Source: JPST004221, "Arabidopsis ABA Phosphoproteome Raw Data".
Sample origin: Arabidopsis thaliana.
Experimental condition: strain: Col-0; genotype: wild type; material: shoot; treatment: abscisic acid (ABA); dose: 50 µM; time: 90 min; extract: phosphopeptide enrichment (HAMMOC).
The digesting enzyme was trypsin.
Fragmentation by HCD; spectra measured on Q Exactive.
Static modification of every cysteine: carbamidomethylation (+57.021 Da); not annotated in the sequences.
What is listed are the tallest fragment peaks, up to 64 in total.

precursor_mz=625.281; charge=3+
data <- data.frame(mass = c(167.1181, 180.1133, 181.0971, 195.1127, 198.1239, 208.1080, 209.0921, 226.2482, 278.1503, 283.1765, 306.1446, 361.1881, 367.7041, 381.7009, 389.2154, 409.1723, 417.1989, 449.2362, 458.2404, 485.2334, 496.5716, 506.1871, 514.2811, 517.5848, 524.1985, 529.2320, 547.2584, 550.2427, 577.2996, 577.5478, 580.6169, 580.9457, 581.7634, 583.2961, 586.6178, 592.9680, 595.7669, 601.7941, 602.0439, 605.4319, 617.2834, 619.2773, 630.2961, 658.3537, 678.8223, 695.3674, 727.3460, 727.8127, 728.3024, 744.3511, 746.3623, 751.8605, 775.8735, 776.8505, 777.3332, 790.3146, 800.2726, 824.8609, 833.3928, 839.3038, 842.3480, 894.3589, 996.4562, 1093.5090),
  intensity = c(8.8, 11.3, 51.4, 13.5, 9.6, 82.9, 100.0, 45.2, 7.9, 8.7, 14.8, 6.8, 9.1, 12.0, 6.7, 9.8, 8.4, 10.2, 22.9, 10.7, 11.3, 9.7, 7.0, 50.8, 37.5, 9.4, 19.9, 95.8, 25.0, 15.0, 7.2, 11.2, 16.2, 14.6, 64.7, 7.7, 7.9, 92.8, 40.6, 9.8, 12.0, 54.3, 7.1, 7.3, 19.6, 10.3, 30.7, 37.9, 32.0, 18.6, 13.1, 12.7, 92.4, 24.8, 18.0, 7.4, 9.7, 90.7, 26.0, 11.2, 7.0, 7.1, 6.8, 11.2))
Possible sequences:
1. QPPPPPS[Phospho]PYSYGHNQK (0.99)
PTMs: phosphorylation on S7
Monoisotopic mass: 1872.8196 Da
Observed mass: 1872.821 Da
Assignments: {"y3": 389.2154, "y3(2+)": 195.1127, "y5": 583.2961, "y6": 746.3623, "y7": 833.3928, "y7(2+)": 417.1989, "y8": 996.4562, "y9": 1093.5090, "y9(2+)": 547.2584, "y12(2+)": 727.8127, "y14(2+)": 824.8609, "y14(3+)": 550.2427, "y10-H3PO4(2+)": 581.7634, "y11-H3PO4(2+)": 630.2961, "y12-H3PO4(2+)": 678.8223, "y13-H3PO4(2+)": 727.3460, "y14-H3PO4(2+)": 775.8735, "b2-H2O": 208.1080, "b2-NH3": 209.0921, "b3-NH3": 306.1446, "a2": 198.1239, "precursor-H2O(3+)": 619.2773}